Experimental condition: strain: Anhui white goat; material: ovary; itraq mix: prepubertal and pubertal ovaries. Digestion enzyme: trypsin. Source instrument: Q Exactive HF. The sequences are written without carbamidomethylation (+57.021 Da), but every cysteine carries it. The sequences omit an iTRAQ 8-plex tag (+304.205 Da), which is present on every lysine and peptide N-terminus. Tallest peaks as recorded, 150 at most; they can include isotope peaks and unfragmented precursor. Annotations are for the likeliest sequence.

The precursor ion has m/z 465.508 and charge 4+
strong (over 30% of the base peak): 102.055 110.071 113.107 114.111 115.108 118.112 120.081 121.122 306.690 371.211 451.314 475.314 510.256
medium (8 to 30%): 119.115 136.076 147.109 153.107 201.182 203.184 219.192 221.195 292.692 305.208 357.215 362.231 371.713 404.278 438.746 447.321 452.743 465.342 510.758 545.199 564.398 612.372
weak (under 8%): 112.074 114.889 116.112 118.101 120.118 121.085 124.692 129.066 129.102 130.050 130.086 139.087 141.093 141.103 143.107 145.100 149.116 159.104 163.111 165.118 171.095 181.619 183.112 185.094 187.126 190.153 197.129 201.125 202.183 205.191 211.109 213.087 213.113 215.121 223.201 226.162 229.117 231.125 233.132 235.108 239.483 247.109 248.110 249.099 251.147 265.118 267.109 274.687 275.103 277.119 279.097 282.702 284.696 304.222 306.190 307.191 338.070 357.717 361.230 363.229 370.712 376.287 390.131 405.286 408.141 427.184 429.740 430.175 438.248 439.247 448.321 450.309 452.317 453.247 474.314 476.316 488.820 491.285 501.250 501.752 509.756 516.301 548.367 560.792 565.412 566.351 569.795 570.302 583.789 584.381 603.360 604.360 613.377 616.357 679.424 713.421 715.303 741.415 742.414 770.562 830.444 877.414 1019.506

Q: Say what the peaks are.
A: Imm-E (102.055) | Imm-H (110.071) | tag reporter (113.107) | tag reporter (114.111) | tag reporter (115.108) | tag reporter (116.112) | tag reporter (118.112) | tag reporter (119.115) | tag reporter (120.118) | tag reporter (121.122) | Imm-Y (136.076) | y1^2 (226.162) | int(HE-H2O) (249.099) | int(IH) (251.147) | int(HE) (267.109) | int(FE) (277.119) | int(YD) (279.097) | y2^2 (282.702) | tag ion (305.208) | b3^2 (306.690) | b3^2 M+1 (307.191) | b1 (362.231) | b4^2 (371.211) | b4^2 M+1 (371.713) | int(EYD) (408.141) | a2 (447.321) | a2 M+1 (448.321) | y1 (451.314) | y1 M+1 (452.317) | b5^2 (452.743) | b5^2 M+1 (453.247) | b2 (475.314) | b2 M+1 (476.316) | b6-H2O^2 (501.250) | b6-H2O^2 M+1 (501.752) | b6^2 (510.256) | b6^2 M+1 (510.758) | int(HEYD) (545.199) | y2 (564.398) | b7^2 (583.789) | a3 (584.381) | b3 (612.372) | b3 M+1 (613.377) | a4 (713.421) | b4 (741.415) | b4 M+1 (742.414) | b6 (1019.506)

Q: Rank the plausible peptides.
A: GIHEYDFEIK (secure)

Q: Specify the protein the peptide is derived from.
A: G protein subunit alpha 13 (GNA13, A0A452EJE8), residues 205 to 214 (other genes whose proteins hold it: 1).